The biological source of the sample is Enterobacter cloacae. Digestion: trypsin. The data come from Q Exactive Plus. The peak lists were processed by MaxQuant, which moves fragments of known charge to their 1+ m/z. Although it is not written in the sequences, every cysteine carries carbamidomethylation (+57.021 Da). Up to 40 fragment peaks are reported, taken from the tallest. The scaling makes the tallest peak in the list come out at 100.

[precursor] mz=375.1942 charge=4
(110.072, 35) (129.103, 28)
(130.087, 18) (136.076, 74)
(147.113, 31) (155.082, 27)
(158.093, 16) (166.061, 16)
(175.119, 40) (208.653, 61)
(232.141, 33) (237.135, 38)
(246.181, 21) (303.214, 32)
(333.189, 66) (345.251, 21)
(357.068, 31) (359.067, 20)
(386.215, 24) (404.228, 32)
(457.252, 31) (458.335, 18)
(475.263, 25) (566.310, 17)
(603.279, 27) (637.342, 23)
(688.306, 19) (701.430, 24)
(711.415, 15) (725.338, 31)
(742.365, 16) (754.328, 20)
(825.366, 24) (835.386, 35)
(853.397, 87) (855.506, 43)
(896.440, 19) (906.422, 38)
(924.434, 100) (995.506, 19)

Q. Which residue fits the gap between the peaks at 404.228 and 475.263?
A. Peak-to-peak difference 71.035; matches alanine (A), residue mass 71.037.

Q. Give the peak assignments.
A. {"y1 +R": 175.119, "y2 +G": 232.141, "y3 +T": 333.189, "y4 +A": 404.228, "y5 +A": 475.263, "b2 +VH": 237.135, "b6": 725.338, "b7 +Q": 853.397, "b8 +A": 924.434, "y1-NH3": 158.093, "y4-H2O": 386.215, "y5-H2O": 457.252, "b7-H2O": 835.386, "b8-H2O": 906.422, "a8": 896.440, "immonium H": 110.072, "immonium Y": 136.076}

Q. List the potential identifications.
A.
1. VHTSYHQAVAATGR, probability 99%